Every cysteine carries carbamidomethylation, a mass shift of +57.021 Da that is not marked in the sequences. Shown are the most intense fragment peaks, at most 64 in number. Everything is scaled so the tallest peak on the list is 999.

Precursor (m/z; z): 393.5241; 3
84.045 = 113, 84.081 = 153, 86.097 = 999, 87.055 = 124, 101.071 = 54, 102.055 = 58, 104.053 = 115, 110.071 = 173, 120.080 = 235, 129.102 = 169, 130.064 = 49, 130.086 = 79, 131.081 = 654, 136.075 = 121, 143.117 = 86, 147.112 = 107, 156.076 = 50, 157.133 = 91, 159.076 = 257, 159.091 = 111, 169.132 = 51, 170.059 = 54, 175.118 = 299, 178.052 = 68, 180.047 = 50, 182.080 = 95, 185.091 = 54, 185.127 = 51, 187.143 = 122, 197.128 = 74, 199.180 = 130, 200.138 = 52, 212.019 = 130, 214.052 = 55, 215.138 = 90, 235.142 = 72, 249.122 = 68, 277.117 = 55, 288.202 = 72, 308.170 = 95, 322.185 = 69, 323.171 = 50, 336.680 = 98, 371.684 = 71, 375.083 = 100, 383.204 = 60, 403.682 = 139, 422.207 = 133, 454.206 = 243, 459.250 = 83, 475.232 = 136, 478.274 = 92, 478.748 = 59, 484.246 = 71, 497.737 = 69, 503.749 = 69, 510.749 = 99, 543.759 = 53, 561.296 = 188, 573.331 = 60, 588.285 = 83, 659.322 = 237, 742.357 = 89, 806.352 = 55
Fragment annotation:
y1 +R: 175.118
y2 +F: 322.185
y4 +EH: 588.285
y5 +A: 659.322
y6 +M[Oxidation]: 806.352
y6 2+: 403.682
y7 2+ +T: 454.206
y8 2+ +L: 510.749
b2 +SA: 159.076
y6-CH4SO: 742.357
y6-CH4SO 2+: 371.684
y7-CH4SO 2+: 422.207
y8-CH4SO 2+: 478.748
a2: 131.081
internal-AL-CO: 157.133
internal-AL: 185.127
internal-LT-CO: 187.143
internal-LT-H2O: 197.128
internal-LT: 215.138
imm(E-H2O): 84.045
imm(L/I): 86.097
imm(E): 102.055
imm(M): 104.053
imm(H): 110.071
imm(F): 120.080
Proposed peptide: SALTM[Oxidation]AEHFR
Probability correct: 0.99
Other possibilities: nothing close
Molecular formula: C50H79N15O16S
Calculated mass: 1177.5550 Da
Mass error: -3.8 ppm
Share of listed intensity explained: 58%
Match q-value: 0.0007
Measured neutral mass: 1177.550 Da
Residues whose order the peaks leave open: S1-A2, E7-H8

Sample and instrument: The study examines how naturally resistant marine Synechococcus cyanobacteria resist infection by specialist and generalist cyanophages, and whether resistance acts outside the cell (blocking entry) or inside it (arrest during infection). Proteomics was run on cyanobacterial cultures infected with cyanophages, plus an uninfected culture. Sample details: organism: Synechococcus; treatment: cyanophage infection. The digestion used trypsin. Run on Q Exactive, fragmented with HCD.